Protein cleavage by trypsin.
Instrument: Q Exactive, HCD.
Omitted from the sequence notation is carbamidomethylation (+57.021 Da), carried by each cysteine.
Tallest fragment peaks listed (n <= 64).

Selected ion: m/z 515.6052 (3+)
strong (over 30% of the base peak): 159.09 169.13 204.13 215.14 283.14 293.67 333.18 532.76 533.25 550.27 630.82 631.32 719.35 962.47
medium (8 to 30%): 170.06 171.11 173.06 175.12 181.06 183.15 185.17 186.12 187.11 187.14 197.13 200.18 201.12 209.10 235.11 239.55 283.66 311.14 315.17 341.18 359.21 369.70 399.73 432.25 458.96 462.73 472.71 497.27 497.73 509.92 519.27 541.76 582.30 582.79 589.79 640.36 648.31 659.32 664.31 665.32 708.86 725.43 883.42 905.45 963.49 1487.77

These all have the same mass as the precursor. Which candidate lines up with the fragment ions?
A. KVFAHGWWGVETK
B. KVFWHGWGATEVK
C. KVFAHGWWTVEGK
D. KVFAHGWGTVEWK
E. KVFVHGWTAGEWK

The answer is C, KVFAHGWWTVEGK. How many b and y ions does each candidate match? 6 for A, 2 for B, 9 for C, 6 for D and 3 for E.

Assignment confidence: 0.99
Ions assigned:
mz,ion
159.09,imm(W)
186.12,y2-H2O
187.11,y2-NH3
200.18,a2
204.13,y2
283.66,b5-NH3 2+
315.17,y3-H2O
333.18,y3
432.25,y4
509.92,prec-NH3 3+
541.76,y9-NH3 2+
550.27,y9 2+
640.36,b6
659.32,y11 2+
708.86,y12 2+
905.45,y7
962.47,y8